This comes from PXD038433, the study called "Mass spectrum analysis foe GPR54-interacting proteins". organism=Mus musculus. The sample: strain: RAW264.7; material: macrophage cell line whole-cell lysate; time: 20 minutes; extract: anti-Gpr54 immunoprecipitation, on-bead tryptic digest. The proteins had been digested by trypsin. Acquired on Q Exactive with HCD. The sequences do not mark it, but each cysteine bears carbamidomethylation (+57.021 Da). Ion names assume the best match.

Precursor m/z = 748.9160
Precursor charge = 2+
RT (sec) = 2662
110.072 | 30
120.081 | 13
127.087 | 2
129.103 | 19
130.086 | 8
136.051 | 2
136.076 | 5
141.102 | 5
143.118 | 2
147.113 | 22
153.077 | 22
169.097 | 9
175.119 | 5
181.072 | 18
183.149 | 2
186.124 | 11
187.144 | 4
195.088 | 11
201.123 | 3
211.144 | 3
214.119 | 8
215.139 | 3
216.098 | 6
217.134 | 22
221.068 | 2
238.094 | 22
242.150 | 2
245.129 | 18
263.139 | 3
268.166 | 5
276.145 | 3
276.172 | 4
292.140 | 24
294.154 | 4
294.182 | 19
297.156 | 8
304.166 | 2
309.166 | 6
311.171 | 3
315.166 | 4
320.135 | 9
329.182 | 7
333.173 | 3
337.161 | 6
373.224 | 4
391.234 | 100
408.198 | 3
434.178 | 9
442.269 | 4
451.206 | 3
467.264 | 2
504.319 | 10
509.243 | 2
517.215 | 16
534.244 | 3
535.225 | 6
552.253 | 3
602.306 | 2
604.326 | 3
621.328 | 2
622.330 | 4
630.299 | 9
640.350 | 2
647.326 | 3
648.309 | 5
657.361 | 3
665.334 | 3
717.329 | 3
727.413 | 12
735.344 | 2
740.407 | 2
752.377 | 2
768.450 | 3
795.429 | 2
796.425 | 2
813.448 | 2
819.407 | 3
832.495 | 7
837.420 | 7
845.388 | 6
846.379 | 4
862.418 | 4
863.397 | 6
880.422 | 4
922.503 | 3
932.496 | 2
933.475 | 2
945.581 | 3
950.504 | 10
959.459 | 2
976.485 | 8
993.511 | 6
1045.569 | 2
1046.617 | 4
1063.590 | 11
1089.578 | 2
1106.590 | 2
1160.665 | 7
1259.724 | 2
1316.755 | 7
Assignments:
mz,ion
110.072,imm(H)
120.081,imm(F)
129.103,y1-H2O
130.086,y1-NH3
147.113,y1
153.077,a1
181.072,b1
183.149,int IP-CO
186.124,int VN-CO
187.144,int TI-CO
201.123,int IS
211.144,int IP
214.119,int VN
215.139,int TI
216.098,int NT
217.134,int PF-CO
238.094,b2
242.150,int QI
245.129,int PF
276.172,y2-H2O
294.182,y2
297.156,int VNT-H2O
309.166,a3
311.171,int NTI-H2O
315.166,int VNT
329.182,int NTI
333.173,b6 2+
337.161,b3
373.224,y3-H2O
391.234,y3
434.178,b4-NH3
442.269,int ISQI
451.206,b4
504.319,y4
534.244,b5-H2O
535.225,b5-NH3
552.253,b5
647.326,b6-H2O
648.309,b6-NH3
665.334,b6
735.344,b7-NH3
740.407,precursor-NH3 2+
752.377,b7
832.495,y7
862.418,b8-H2O
863.397,b8-NH3
880.422,b8
945.581,y8
976.485,b9-NH3
993.511,b9
1046.617,y9
1089.578,b10-NH3
1106.590,b10
1160.665,y10
1259.724,y11
1316.755,y12
Match: (carb)-HGVNTISQIIPFK [strong, 85%]
PTMs: carbamylation on the N-terminus
Monoisotopic mass: 1495.8147 Da
Precursor error: +1.8 ppm
Intensity explained: 70%
Cleavages seen: 12 of 12
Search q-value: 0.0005
Protein match: Ribosomal L1 domain-containing protein 1 (Rsl1d1, Q8BVY0)
Residues: 120-132
Species: Mus musculus
Measured neutral mass: 1495.817 Da